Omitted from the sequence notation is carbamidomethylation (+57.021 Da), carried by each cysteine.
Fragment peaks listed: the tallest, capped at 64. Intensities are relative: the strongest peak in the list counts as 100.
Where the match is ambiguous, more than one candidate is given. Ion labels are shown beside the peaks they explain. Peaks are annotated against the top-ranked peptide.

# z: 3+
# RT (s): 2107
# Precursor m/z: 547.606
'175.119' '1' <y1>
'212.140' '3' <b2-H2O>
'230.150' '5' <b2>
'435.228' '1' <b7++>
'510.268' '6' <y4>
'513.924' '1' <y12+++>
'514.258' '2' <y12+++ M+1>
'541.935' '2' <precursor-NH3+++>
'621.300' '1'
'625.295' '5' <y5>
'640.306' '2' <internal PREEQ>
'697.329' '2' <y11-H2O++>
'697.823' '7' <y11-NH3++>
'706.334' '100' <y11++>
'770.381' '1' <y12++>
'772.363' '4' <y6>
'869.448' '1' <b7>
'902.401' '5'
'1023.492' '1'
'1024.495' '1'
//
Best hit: TKPREEQFN[Deamidated]STFR, probability 0.99
Modified residues: deamidation on N9
Calculated mass: 1639.7954 Da
Intensity explained: 95%
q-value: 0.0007
From protein: Immunoglobulin heavy constant gamma 2 (IGHG2, P01859)
Location: 168-180
Taxon: Homo sapiens
Precursor neutral mass: 1639.796 Da

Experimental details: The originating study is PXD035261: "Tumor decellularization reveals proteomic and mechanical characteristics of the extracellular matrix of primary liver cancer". The sample was sourced from Homo sapiens. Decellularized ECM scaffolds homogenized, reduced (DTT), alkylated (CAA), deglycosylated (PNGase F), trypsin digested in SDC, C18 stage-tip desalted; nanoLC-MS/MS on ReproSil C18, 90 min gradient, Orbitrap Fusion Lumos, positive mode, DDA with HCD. The proteins underwent trypsin digestion. Mass spectrometer: Orbitrap Fusion Lumos. Fragmentation method: HCD.